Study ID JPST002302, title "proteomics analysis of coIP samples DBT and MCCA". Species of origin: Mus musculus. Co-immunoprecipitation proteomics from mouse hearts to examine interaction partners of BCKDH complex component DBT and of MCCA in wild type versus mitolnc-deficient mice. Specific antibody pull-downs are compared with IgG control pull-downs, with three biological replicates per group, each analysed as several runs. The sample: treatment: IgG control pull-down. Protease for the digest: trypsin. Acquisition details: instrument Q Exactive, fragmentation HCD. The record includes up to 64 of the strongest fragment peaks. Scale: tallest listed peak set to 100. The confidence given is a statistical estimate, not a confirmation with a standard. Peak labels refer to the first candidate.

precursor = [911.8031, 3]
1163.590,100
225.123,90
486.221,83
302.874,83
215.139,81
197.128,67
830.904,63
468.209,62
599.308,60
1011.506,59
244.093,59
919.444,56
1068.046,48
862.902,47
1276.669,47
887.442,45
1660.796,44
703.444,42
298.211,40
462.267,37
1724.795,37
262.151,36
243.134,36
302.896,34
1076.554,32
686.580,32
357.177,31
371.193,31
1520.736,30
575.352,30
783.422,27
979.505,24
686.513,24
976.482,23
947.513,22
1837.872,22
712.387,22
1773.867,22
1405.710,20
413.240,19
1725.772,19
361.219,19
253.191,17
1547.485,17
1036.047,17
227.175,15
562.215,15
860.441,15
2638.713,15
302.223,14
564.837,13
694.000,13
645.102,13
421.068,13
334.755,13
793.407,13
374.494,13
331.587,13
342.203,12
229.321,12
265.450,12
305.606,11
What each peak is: 262.151 is y2 +SR | 361.219 is y3 +V | 462.267 is y4 +T | 575.352 is y5 +L | 703.444 is y6 +K | 947.513 is y8 +ED | 1076.554 is y9 +E | 1163.590 is y10 +S | 1276.669 is y11 +L | 1405.710 is y12 +E | 1520.736 is y13 +D | 1724.795 is y15 +GM[+15.9949] | 862.902 is y15²⁺ | 1837.872 is y16 +L | 919.444 is y16²⁺ | 1011.506 is y18²⁺ +AI | 1068.046 is y19²⁺ +I | 243.134 is b2 +[+42.0106]-SL | 371.193 is b3 +Q | 486.221 is b4 +D | 599.308 is b5 +I | 712.387 is b6 +I | 783.422 is b7 +A | 1660.796 is y15-CH4SO | 830.904 is y15-CH4SO²⁺ | 887.442 is y16-CH4SO²⁺ | 979.505 is y18-CH4SO²⁺ | 1036.047 is y19-CH4SO²⁺ | 225.123 is b2-H2O | 468.209 is b4-H2O | 215.139 is a2 | 227.175 is int II | 244.093 is int QD | 298.211 is int IIA | 342.203 is int DII | 357.177 is int LQD | 413.240 is int DIIA
Suggested sequence: [+42.0106]-SLQDIIAILGM[+15.9949]DELSEEDKLTVSR (90%)
Theoretical neutral mass: 2732.3790 Da | Share of listed intensity explained: 74% | Cleavages seen: 19 of 23 | Source protein: ATP synthase F(1) complex catalytic subunit beta, mitochondrial (Atp5f1b, P56480) | Protein positions: 433-456 | Organism: Mus musculus | Neutral mass: 2732.387 Da | Stretches of unproven order: S1-L2, G10-M11, E17-D18, S23-R24